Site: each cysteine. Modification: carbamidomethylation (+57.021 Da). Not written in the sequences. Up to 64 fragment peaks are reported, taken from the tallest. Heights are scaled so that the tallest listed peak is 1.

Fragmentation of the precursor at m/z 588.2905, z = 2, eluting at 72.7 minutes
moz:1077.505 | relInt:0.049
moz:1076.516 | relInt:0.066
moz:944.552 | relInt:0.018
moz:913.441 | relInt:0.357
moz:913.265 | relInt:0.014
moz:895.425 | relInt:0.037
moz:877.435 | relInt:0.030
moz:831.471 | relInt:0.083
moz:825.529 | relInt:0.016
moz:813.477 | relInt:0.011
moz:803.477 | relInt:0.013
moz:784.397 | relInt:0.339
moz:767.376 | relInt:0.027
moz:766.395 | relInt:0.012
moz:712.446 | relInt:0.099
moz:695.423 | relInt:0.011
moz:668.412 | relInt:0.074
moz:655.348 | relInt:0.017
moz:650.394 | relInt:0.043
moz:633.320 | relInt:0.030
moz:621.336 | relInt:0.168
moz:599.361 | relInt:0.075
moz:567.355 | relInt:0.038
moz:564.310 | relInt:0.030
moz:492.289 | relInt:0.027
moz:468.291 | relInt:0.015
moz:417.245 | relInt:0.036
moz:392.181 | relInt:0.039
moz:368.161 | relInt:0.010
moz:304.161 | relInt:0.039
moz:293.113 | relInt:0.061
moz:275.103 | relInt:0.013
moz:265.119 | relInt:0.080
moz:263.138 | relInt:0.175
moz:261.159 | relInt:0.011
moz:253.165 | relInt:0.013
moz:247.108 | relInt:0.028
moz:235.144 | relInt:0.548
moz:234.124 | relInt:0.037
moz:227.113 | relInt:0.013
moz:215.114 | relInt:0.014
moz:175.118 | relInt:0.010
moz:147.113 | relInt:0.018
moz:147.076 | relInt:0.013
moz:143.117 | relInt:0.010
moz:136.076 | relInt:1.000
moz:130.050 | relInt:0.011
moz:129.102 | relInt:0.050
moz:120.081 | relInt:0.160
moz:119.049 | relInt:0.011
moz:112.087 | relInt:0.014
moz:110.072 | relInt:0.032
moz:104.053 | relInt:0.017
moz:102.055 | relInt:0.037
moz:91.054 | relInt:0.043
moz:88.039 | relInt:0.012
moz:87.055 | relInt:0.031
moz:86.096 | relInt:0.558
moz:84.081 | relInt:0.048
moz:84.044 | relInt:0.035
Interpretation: VYEYGFLRE
Est. probability: 0.99
Close rivals: none close
PTMs: none; Chemical formula: C56H78N12O16; Monoisotopic mass: 1174.5659 Da; Error: +0.5 ppm; Bond coverage: 6 of 8; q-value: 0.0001; Residues whose order the peaks leave open: V1-Y2, R8-E9
Labelled peaks: 136.076 immonium Y; 86.096 immonium L/I; 235.144 a2; 913.441 y7; 784.397 y6; 263.138 b2; 621.336 y5; 120.081 immonium F; 265.119 int(YE-CO); 293.113 int(YE); 304.161 y2; 392.181 b3; 895.425 y7-H2O; 102.055 immonium E; 417.245 y3; 84.044 immonium E-H2O; 564.310 y4; 767.376 y6-NH3; 112.087 immonium R-NH3; 275.103 int(YE-H2O); 130.050 y1-H2O; 261.159 int(FL); 368.161 int(YGF)

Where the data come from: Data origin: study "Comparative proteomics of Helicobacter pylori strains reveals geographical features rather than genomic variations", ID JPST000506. Conditions of this sample: organism: Helicobacter pylori. The proteins were cleaved with trypsin.